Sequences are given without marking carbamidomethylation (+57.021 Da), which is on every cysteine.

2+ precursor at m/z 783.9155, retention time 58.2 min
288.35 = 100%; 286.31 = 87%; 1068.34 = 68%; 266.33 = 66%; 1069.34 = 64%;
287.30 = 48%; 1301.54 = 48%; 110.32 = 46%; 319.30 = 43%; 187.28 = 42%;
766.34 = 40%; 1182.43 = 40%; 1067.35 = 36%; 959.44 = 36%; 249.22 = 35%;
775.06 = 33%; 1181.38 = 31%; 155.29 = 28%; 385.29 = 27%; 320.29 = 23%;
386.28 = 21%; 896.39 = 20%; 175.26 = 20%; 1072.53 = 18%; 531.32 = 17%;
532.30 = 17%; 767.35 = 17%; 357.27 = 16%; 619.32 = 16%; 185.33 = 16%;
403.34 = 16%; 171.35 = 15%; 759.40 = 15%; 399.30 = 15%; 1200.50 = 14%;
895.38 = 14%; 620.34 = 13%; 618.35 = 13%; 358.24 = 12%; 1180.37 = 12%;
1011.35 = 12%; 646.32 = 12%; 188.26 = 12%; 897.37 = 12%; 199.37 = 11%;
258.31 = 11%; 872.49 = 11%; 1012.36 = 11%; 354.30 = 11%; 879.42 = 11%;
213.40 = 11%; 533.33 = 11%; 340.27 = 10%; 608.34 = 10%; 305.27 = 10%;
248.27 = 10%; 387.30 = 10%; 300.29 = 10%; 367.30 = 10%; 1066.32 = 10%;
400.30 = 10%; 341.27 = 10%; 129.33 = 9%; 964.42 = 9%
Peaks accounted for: 175.26 -> y1 +R, 288.35 -> y2 +I, 403.34 -> y3 +D, 646.32 -> y5 +QD, 759.40 -> y6 +L, 872.49 -> y7 +L, 959.44 -> y8 +S, 1072.53 -> y9 +L, 1200.50 -> y10 +Q, 1301.54 -> y11 +T, 266.33 -> b2 +HQ, 367.30 -> b3 +T, 608.34 -> b5 +QL, 385.29 -> y3-H2O, 248.27 -> b2-H2O, 249.22 -> b2-NH3, 775.06 -> precursor-H2O++
Candidates, best first:
#1 HQTQLSLLQDDIR - 99%
Molecular formula: C66H111N21O23; Precursor mass error: +0.2 ppm; Share of listed intensity explained: 32%; Cleavages seen: 10 of 12; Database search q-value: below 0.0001; Residues whose order the peaks leave open: H1-Q2, Q9-D10

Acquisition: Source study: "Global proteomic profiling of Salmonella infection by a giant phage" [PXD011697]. The sample under study is from Salmonella phage SPN3US. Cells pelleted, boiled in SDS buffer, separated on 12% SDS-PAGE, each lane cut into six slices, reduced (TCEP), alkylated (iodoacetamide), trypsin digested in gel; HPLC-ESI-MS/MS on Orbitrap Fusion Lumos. The sample: material: cells; medium: M9CA medium with glucose. enzyme=trypsin. Analysis was carried out on Orbitrap Fusion Lumos. MS2 resolution: low (0.5 m/z tolerance).